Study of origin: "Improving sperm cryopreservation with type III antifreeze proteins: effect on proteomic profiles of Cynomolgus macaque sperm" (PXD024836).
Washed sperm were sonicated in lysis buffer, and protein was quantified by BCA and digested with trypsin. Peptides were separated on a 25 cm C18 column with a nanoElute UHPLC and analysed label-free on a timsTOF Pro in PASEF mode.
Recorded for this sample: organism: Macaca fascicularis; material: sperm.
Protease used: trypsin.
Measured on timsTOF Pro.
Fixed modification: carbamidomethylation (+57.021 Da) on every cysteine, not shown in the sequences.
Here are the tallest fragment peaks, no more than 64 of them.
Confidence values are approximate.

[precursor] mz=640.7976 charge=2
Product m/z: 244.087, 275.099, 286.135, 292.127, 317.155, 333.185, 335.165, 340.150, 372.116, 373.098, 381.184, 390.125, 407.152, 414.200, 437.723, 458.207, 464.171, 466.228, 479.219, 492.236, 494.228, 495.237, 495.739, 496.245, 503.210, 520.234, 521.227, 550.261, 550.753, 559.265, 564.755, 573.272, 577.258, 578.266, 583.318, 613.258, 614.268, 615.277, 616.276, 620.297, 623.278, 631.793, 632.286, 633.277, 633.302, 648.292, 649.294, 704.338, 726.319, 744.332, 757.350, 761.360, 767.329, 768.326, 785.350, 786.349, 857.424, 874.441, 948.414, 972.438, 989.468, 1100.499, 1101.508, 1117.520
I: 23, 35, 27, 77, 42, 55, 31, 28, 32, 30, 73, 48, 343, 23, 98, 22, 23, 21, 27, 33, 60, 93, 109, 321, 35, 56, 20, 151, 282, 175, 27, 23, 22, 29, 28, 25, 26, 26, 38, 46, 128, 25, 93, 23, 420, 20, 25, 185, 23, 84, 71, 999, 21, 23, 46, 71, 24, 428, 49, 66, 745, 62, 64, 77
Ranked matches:
#1 YQDLGAHYSAR 0.99
Modifications: none | Share of listed intensity explained: 88% | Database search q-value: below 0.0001 | Measured neutral mass: 1279.581 Da
Ion assignments:
| m/z | ion |
|---|---|
| 275.10 | b2-NH3 |
| 286.14 | int(DLG) |
| 292.13 | b2 |
| 317.16 | y5^2+ |
| 333.19 | y3 |
| 381.18 | y7^2+ |
| 390.13 | b3-NH3 |
| 407.15 | b3 |
| 437.72 | y8^2+ |
| 479.22 | y4-NH3 |
| 492.24 | a4 |
| 495.24 | y9^2+ |
| 495.74 | y9^2+ iso1 |
| 496.25 | y4 |
| 503.21 | b4-NH3 |
| 520.23 | b4 |
| 550.26 | y10-H2O^2+ |
| 550.75 | y10-NH3^2+ |
| 559.27 | y10^2+ |
| 577.26 | b5 |
| 616.28 | y5-NH3 |
| 620.30 | a6 |
| 631.79 | parent-H2O^2+ |
| 632.29 | parent-NH3^2+ |
| 633.30 | y5 |
| 648.29 | b6 |
| 704.34 | y6 |
| 744.33 | y7-NH3 |
| 757.35 | a7 |
| 761.36 | y7 |
| 767.33 | b7-H2O |
| 768.33 | b7-NH3 |
| 785.35 | b7 |
| 857.42 | y8-NH3 |
| 874.44 | y8 |
| 948.41 | b8 |
| 972.44 | y9-NH3 |
| 989.47 | y9 |
| 1100.50 | y10-NH3 |
| 1101.51 | y10-NH3 iso1 |
| 1117.52 | y10 |